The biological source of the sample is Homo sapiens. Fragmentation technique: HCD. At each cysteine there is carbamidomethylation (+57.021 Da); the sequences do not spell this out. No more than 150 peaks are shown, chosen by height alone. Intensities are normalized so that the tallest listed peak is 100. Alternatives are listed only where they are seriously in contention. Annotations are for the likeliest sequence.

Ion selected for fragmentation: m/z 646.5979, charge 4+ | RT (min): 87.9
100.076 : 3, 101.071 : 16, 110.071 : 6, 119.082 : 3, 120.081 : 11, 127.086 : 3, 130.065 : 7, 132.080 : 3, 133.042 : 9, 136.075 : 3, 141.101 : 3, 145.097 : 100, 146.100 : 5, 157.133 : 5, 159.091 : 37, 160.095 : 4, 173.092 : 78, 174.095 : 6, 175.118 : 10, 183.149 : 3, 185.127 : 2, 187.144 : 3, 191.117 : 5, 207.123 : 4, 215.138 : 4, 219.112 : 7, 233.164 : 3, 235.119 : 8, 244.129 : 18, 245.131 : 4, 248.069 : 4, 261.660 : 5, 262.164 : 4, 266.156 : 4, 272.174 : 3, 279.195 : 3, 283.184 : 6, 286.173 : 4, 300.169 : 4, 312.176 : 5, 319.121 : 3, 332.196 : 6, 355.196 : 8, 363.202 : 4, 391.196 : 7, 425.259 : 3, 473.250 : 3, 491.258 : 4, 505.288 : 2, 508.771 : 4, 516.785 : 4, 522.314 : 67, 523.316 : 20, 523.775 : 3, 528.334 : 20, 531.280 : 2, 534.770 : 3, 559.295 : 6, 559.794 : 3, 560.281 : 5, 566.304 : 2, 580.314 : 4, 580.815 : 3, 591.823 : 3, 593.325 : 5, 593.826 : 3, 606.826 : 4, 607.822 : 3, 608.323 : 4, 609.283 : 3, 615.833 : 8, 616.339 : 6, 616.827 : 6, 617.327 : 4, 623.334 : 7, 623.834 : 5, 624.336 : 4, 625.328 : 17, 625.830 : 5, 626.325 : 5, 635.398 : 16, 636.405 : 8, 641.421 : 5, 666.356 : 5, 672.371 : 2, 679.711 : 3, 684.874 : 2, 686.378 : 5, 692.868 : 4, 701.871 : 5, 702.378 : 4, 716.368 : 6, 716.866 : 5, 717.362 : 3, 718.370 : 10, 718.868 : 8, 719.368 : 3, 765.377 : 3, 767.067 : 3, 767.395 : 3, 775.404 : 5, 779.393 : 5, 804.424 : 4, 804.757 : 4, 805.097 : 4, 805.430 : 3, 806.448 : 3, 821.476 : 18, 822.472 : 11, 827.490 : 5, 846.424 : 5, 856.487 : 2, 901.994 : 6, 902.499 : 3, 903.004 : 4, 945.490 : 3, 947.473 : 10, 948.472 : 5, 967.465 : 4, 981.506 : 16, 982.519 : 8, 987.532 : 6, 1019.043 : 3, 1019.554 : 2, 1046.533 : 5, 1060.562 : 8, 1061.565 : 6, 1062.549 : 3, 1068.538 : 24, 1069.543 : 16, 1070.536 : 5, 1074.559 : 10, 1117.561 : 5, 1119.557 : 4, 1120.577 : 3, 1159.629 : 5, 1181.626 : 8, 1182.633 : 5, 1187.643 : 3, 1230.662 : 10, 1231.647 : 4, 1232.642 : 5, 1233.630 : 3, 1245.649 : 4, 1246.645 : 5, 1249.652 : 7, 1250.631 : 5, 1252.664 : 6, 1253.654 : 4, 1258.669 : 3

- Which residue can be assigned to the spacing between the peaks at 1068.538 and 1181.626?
  Subtraction gives 113.088, which matches the residue mass of leucine or isoleucine (L/I) (113.084).

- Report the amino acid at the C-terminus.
  Arginine, written R.

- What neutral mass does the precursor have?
  By the relation M = (m/z − 1.00728) × 4, M is 2582.362 Da.

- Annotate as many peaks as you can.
  imm H: 110.071
imm C(cam): 133.042
a2: 145.097
a2 isotope: 146.100
int. AL-CO: 157.133
imm W: 159.091
imm W isotope: 160.095
b2: 173.092
b2 isotope: 174.095
y1: 175.118
int. AL: 185.127
int. LT-CO: 187.144
int. PH-CO: 207.123
int. LT: 215.138
int. PH: 235.119
int. SC: 248.069
y4++: 261.660
y4++ isotope: 262.164
int. WL-CO: 272.174
b3: 286.173
int. WL: 300.169
y2: 312.176
y3: 425.259
y7++: 491.258
y4-NH3: 505.288
y4: 522.314
y4 isotope: 523.316
y8++: 534.770
b11++: 560.281
b12++: 616.827
b12++ isotope: 617.327
y5: 635.398
y5 isotope: 636.405
b13++: 666.356
y18+++: 679.711
b14-H2O++: 692.868
b14++: 701.871
b14++ isotope: 702.378
y21+++: 804.424
y21+++ isotope: 804.757
y21+++ 2nd isotope: 805.097
y21+++ 3rd isotope: 805.430
y6: 821.476
y6 isotope: 822.472
y16++: 901.994
y16++ isotope: 902.499
y16++ 2nd isotope: 903.004
y7: 981.506
b10: 1062.549
y8: 1068.538
y8 isotope: 1069.543
b11: 1119.557
y9: 1181.626
y9 isotope: 1182.633
b12: 1232.642
y10: 1252.664

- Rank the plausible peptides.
  TALTCPHPLAGIVALSCWLPLHR
Confidence: confident